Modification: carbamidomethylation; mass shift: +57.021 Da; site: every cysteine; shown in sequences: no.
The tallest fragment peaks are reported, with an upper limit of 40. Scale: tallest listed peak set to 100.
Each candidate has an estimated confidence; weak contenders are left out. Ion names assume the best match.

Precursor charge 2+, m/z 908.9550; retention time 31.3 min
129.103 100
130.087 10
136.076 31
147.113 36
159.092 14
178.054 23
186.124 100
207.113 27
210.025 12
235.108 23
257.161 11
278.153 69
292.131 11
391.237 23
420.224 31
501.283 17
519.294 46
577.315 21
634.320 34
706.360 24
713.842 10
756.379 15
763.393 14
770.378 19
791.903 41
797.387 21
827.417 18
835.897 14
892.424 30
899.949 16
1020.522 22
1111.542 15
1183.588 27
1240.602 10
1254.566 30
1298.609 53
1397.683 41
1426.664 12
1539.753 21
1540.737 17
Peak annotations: 147.113 y1 +K, 278.153 y2 +M, 391.237 y3 +L, 577.315 y4 +W, 706.360 y5 +E, 892.424 y7 +AD, 1020.522 y8 +K, 1183.588 y9 +Y, 1298.609 y10 +D, 1397.683 y11 +V, 763.393 y12 2+ +K, 791.903 y13 2+ +G, 827.417 y14 2+ +A, 235.108 b2 +YA, 292.131 b3 +G, 420.224 b4 +K, 519.294 b5 +V, 634.320 b6 +D, 797.387 b7 +Y, 1111.542 b10 +KAD, 1240.602 b11 +E, 1426.664 b12 +W, 713.842 b12 2+, 1539.753 b13 +L, 770.378 b13 2+, 835.897 b14 2+ +M, 129.103 y1-H2O, 130.087 y1-NH3, 501.283 b5-H2O, 207.113 a2, 899.949 prec-H2O 2+, 186.124 internal GK, 257.161 internal AGK, 136.076 immonium Y, 159.092 immonium W
Candidates:
  YAGKVDYKADEWLMK [high]
Modified residues: none | Chemical formula: C84H125N19O24S | Precursor mass error: +4.9 ppm | Stretches of unproven order: A9-D10

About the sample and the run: Species: Homo sapiens. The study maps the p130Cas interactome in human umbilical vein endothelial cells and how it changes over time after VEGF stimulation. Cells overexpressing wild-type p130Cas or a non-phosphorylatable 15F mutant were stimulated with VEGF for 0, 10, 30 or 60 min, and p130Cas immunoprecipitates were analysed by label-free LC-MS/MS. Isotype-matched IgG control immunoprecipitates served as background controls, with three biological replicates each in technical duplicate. Adenoviral p130Cas WT/15F overexpression in HUVECs, anti-p130Cas or IgG immunoprecipitation, on-bead trypsin elution, C18 StageTip; nanoLC (40 min C18 gradient) Q Exactive positive DDA top12, MaxQuant label-free quantification. Experimental condition: strain: HUVEC; material: endothelial cell lysate immunoprecipitate; treatment: untreated; time: 0 min; method: nanoLC-MS/MS Q Exactive, label-free DDA. Fragmentation used: HCD.